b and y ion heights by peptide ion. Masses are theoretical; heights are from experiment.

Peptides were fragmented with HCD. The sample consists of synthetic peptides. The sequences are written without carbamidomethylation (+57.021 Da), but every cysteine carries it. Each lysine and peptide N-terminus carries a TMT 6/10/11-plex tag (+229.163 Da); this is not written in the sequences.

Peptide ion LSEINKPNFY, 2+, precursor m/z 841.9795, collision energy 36
329.150 4 y2
343.254 65 b1
430.286 31 b2
443.193 2 y3
540.245 20 y4
559.329 100 b3
572.361 91 b6(2+)
620.887 6 b7(2+)
672.413 44 b4
677.908 76 b8(2+)
751.443 25 b9(2+)
786.456 56 b5
897.503 30 y5
1011.546 29 y6
1124.630 15 y7
1143.714 11 b6
1253.673 7 y8
1340.705 25 y9
1354.809 2 b8

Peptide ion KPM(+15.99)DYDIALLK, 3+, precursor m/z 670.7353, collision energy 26
294.218 25 b1(2+)
376.276 50 y1
473.775 84 b4(2+)
489.360 60 y2
555.307 11 b5(2+)
587.428 21 b1
602.444 49 y3
612.820 100 b6(2+)
669.362 52 b7(2+)
673.481 53 y4
704.881 61 b8(2+)
712.389 9 y10(2+)
761.423 45 b9(2+)
786.565 45 y5
817.965 16 b10(2+)
901.592 10 y6
1064.655 35 y7
1179.682 2 y8
1423.770 3 y10

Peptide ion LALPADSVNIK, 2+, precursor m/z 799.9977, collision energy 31
343.254 25 b1
376.276 20 y1
414.291 50 b2
489.360 7 y2
527.375 96 b3
536.814 6 y8(2+)
593.356 2 y9(2+)
603.403 15 y3
695.465 3 b5
702.471 3 y4
789.503 38 y5
810.492 29 b6
897.524 3 b7
904.530 6 y6
975.567 3 y7
996.593 4 b8
1072.620 100 y8
1110.636 7 b9
1185.704 15 y9
1223.720 7 b10
1256.741 19 y10

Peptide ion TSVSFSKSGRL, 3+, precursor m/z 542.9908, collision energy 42
132.102 98 y1
331.218 49 b1
418.250 83 b2
432.257 21 y4
512.311 13 y7(2+)
517.318 79 b3
555.827 16 y8(2+)
598.358 67 b7(2+)
604.350 100 b4
605.361 44 y9(2+)
641.874 39 b8(2+)
648.877 39 y10(2+)
670.385 47 b9(2+)
748.435 15 b10(2+)
751.419 15 b5
838.451 23 b6
1110.647 24 y8

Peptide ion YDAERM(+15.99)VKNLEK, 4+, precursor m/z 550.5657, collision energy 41
376.276 43 y1
393.234 14 b1
432.724 23 b5(2+)
505.318 39 y2
508.260 100 b2
545.355 34 y5(2+)
564.667 5 y10(3+)
579.298 37 b3
594.889 25 y6(2+)
618.402 16 y3
708.340 32 b4
732.445 24 y4
912.490 47 b11(2+)

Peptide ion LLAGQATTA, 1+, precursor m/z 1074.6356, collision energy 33
191.103 2 y2
292.150 1 y3
343.254 87 b1
456.338 100 b2
527.375 84 b3
584.397 46 b4
712.456 90 b5
732.389 3 y8
783.493 58 b6
884.540 35 b7
985.588 12 b8

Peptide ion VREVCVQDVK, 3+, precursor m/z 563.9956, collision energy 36
238.176 2 y2(2+)
243.174 8 b2(2+)
307.695 16 b3(2+)
329.239 4 b1
357.229 7 b4(2+)
359.718 2 y4(2+)
376.276 63 y1
437.244 35 b5(2+)
475.344 76 y2
485.340 4 b2
486.779 14 b6(2+)
550.808 27 b7(2+)
590.371 57 y3
608.321 100 b8(2+)
614.382 3 b3
657.856 9 b9(2+)
681.374 3 y9(2+)
713.451 4 b4
718.430 35 y4
817.498 10 y5
873.481 5 b5
972.550 7 b6
977.529 4 y6
1076.597 3 y7
1100.608 4 b7
1205.640 1 y8
1215.635 16 b8
1314.704 3 b9

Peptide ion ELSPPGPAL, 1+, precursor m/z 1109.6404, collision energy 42
203.139 3 y2
300.192 30 y3
357.213 16 y4
359.213 100 b1
454.266 29 y5
472.297 37 b2
551.319 29 y6
559.329 22 b3
656.382 2 b4

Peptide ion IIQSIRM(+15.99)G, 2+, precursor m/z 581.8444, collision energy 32
223.075 13 y2
343.254 55 b1
379.176 3 y3
456.338 31 b2
470.811 100 b6(2+)
544.328 17 b7(2+)
579.292 8 y5
584.397 43 b3
671.429 60 b4
707.350 12 y6
784.513 45 b5
820.435 42 y7

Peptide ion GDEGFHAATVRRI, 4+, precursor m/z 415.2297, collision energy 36
132.102 1 y1
288.203 5 y2
308.523 62 y8(3+)
322.714 2 y5(2+)
357.545 4 y9(3+)
358.232 17 y6(2+)
376.553 6 y10(3+)
393.751 100 y7(2+)
402.219 46 b2
436.709 8 b6(2+)
462.280 74 y8(2+)
472.227 4 b7(2+)
531.261 42 b3
535.815 7 y9(2+)
564.325 13 y10(2+)
588.283 77 b4
628.847 1 y11(2+)
644.420 1 y5
715.457 1 y6
735.351 22 b5
786.494 2 y7

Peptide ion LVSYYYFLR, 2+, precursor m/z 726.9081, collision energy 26
175.119 37 y1
288.203 3 y2
343.254 100 b1
435.271 5 y3
442.323 28 b2
529.355 9 b3
855.481 21 b5
924.461 6 y6
1011.493 28 y7
1018.545 33 b6
1110.562 91 y8
1165.613 27 b7
1278.697 19 b8

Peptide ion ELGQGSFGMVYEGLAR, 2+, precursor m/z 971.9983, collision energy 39
175.119 46 y1
246.156 7 y2
359.213 100 b1
416.262 59 y4
472.297 29 b2
529.318 24 b3
545.304 7 y5
657.377 20 b4
708.367 9 y6
714.398 11 b5
801.430 13 b6
807.436 6 y7
938.476 3 y8
948.499 5 b7
995.498 9 y9
1005.520 23 b8
1136.561 18 b9
1142.566 5 y10
1229.598 4 y11
1235.629 9 b10
1286.620 12 y12
1398.693 3 b11
1414.678 3 y13
1471.700 12 y14
1527.735 2 b12
1584.757 8 b13
1768.878 2 b15

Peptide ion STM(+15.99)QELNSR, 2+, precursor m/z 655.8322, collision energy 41
175.119 100 y1
262.151 43 y2
317.202 60 b1
376.194 21 y3
418.250 50 b2
489.278 95 y4
565.285 24 b3
618.321 21 y5
693.344 17 b4
746.379 40 y6
822.386 24 b5
935.471 7 b6